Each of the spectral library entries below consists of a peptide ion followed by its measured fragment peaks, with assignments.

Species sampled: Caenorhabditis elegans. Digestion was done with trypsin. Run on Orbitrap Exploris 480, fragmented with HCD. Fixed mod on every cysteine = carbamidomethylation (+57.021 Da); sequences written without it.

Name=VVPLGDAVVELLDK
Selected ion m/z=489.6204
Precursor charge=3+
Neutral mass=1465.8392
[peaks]
120.080 (314);
147.112 (315) <y1>;
171.148 (1000) <a2>;
183.148 (300) <int PL-CO>;
199.143 (378) <b2>;
211.144 (365) <int PL>;
229.118 (432) <int VE>;
262.139 (405) <y2>;
361.492 (268);
375.222 (480) <y3>;
383.188 (385);
454.227 (329) <int PLGDA>;
553.294 (510) <int PLGDAV>;
609.929 (259);
617.349 (281) <y5>;
716.414 (433) <y6>;
717.427 (239);
1058.577 (288) <y10>
END
Probability correct: 0.99

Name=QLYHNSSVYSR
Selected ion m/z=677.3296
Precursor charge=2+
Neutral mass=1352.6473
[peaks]
128.503 (36);
129.102 (77);
136.075 (129) <imm. Y>;
147.112 (59);
154.308 (36);
175.118 (101) <y1>;
175.724 (46);
196.143 (117);
197.128 (61);
214.153 (195) <a2>;
224.138 (86) <b2-H2O>;
242.149 (119) <b2>;
273.135 (49);
373.207 (103);
387.197 (37) <b3-H2O>;
395.674 (47);
405.212 (49) <b3>;
450.213 (64);
466.717 (39) <y8-NH3 2+>;
474.945 (40);
475.225 (364) <y8 2+>;
496.260 (42);
497.251 (60);
525.246 (96) <b4-NH3>;
556.758 (192) <y9 2+>;
611.311 (68) <y5>;
613.300 (51) <y10 2+>;
646.314 (94);
659.812 (80);
660.304 (191);
668.323 (632) <p-H2O 2+>;
668.817 (1000) <p-NH3 2+>;
668.953 (81);
698.343 (140) <y6>;
795.355 (59) <y7-NH3>;
796.326 (77);
812.383 (459) <y7>;
867.360 (97);
949.437 (284) <y8>;
950.454 (114);
980.479 (52);
1096.507 (54);
1112.506 (288) <y9>;
1185.927 (45);
1224.622 (46)
END
Probability correct: 0.99

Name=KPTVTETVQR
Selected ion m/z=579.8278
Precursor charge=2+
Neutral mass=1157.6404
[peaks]
120.081 (150);
129.102 (953);
130.086 (148);
147.113 (257);
159.076 (104);
175.118 (377) <y1>;
180.102 (120);
181.097 (113);
183.075 (289);
199.107 (125);
200.101 (615);
209.128 (137) <b2-NH3>;
226.155 (430) <b2>;
230.115 (160);
244.094 (101);
303.176 (96) <y2>;
328.095 (196);
347.140 (126);
426.271 (117) <b4>;
454.229 (225);
455.226 (165);
513.730 (101);
515.263 (108);
515.777 (545) <y9 2+>;
529.755 (208);
534.744 (183);
535.238 (125);
538.260 (145);
547.266 (217);
552.365 (91);
561.752 (213);
569.265 (209);
570.257 (371);
570.834 (352);
571.317 (508) <p-NH3 2+>;
589.296 (98);
607.312 (96);
632.341 (185) <y5>;
651.324 (94);
694.353 (218);
698.305 (451);
699.322 (159);
733.381 (533) <y6>;
788.398 (211);
795.403 (215);
811.387 (374);
812.404 (196);
832.451 (391) <y7>;
859.434 (166);
879.403 (105);
894.422 (448);
895.438 (197);
898.439 (158);
915.493 (167) <y8-H2O>;
916.426 (93);
930.455 (108);
933.488 (636) <y8>;
934.507 (260);
940.434 (240);
958.423 (485);
1030.546 (1000) <y9>;
1044.262 (113);
1069.472 (99);
1120.506 (138)
END
Probability correct: 0.99

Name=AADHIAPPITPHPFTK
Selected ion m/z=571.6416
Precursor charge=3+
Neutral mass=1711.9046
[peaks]
120.080 (39) <imm. F>;
129.101 (71) <y1-H2O>;
130.085 (61) <y1-NH3>;
136.075 (37);
147.112 (96) <y1>;
169.132 (30);
171.076 (29);
182.044 (158);
187.144 (35);
197.128 (33);
199.071 (35);
234.143 (31);
235.118 (74);
246.041 (52);
248.159 (40) <y2>;
260.196 (31);
263.068 (258);
290.148 (33) <b6 2+>;
310.175 (39);
315.174 (30) <y5 2+>;
324.676 (28);
325.185 (40);
332.197 (84);
338.672 (369) <b7 2+>;
346.197 (94);
351.680 (25);
359.239 (43);
362.136 (87);
363.700 (77) <y6 2+>;
367.172 (33) <a4>;
387.198 (156) <b8 2+>;
388.740 (1000);
395.165 (73) <b4>;
402.737 (171);
403.722 (139);
454.274 (60);
480.255 (46) <a5>;
482.261 (44);
492.279 (249) <y4>;
508.251 (80) <b5>;
537.304 (335);
539.791 (44);
564.829 (29);
567.310 (52);
567.817 (78) <y10 2+>;
568.310 (62);
579.285 (314) <b6>;
610.314 (40);
611.325 (26) <b12 2+>;
629.337 (54) <y5>;
668.358 (136);
676.335 (113) <b7>;
709.387 (38);
726.390 (218) <y6>;
776.477 (32);
781.441 (177);
804.470 (110);
806.435 (443);
827.431 (112) <y7>;
880.508 (171);
883.535 (54);
886.474 (66) <b9>;
996.618 (41);
1037.574 (76) <y9>
END
Probability correct: 0.99